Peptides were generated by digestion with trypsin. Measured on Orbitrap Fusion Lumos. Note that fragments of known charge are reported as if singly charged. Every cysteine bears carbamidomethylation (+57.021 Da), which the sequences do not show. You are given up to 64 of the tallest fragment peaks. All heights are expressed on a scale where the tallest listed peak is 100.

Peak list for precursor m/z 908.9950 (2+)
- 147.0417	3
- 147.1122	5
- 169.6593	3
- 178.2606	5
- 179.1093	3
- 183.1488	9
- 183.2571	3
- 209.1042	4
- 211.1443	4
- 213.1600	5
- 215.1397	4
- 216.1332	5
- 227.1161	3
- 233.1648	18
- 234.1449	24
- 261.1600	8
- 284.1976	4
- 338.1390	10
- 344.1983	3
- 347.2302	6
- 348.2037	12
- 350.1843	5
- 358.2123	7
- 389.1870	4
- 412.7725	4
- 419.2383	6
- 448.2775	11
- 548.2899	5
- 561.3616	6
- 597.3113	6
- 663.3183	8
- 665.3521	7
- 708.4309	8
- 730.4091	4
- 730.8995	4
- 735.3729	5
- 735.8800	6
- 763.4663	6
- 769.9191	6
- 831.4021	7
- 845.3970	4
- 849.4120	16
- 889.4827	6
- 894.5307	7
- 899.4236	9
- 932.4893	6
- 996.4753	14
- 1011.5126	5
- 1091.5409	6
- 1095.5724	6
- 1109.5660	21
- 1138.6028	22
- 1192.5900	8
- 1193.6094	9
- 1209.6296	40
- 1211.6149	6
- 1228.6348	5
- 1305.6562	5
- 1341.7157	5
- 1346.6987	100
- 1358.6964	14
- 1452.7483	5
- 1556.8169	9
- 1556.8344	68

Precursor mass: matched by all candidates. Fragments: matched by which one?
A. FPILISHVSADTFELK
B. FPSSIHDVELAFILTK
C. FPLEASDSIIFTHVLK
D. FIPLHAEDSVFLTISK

Candidate D.

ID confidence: 99%
Ion assignments: y1 = 147.1122; internal IP-CO = 183.1488; internal HA = 209.1042; internal IP = 211.1443; internal LT = 215.1397; y2-H2O = 216.1332; a2 = 233.1648; y2 = 234.1449; b2 = 261.1600; y3 = 347.2302; internal PLH = 348.2037; b3 = 358.2123; internal PLHA = 419.2383; y4 = 448.2775; y5 = 561.3616; y6 = 708.4309; b13^2 = 735.8800; y14-H2O^2 = 769.9191; y8 = 894.5307; b10 = 1109.5660; y10 = 1138.6028; y11 = 1209.6296; y12 = 1346.6987; b13-H2O = 1452.7483; y14 = 1556.8344